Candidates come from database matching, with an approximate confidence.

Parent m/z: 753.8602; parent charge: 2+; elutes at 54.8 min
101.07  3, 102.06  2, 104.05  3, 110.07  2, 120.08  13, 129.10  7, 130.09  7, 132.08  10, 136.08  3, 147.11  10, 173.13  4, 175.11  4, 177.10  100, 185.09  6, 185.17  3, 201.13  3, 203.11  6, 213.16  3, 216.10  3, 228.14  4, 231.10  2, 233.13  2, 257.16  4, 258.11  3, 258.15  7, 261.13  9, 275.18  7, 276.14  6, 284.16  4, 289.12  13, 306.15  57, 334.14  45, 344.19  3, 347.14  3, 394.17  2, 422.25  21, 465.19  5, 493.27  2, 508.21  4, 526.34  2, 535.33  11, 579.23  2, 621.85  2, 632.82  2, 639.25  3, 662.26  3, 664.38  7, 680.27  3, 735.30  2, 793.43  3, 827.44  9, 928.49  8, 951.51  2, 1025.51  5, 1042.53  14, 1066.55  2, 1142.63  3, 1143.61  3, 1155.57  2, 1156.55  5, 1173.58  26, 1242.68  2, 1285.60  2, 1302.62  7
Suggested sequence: [+57.0215]-FEMNTYEIFQK
Estimated probability: 80%
Observed mass: 1505.706 Da
Fragment assignments: 177.10 a1, 306.15 a2, 334.14 b2, 1173.58 y9, 422.25 y3, 1042.53 y8, 120.08 imm. F, 535.33 y4, 147.11 y1, 827.44 y6, 928.49 y7, 129.10 y1-H2O, 130.09 y1-NH3, 664.38 y5, 275.18 y2, 1302.62 y10, 258.15 y2-NH3, 276.14 int. FQ, 465.19 b3, 1156.55 y9-NH3, 1025.51 y8-NH3, 508.21 int. NTYE, 257.16 y2-H2O, 101.07 imm. Q, 136.08 imm. Y, 662.26 b5-H2O, 104.05 imm. M, 680.27 b5, 347.14 int. MNT, 216.10 int. NT, 579.23 b4, 1285.60 y10-NH3, 102.06 imm. E, 394.17 int. TYE, 1155.57 y9-H2O

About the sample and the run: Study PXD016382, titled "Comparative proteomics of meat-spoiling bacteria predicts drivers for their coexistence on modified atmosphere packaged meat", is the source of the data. Sample conditions: material: bacterial cells; medium: meat simulation medium; time: exponential growth phase. Digestion of the proteins employed trypsin. Tandem mass spectra were obtained on Q Exactive HF-X by means of HCD fragmentation.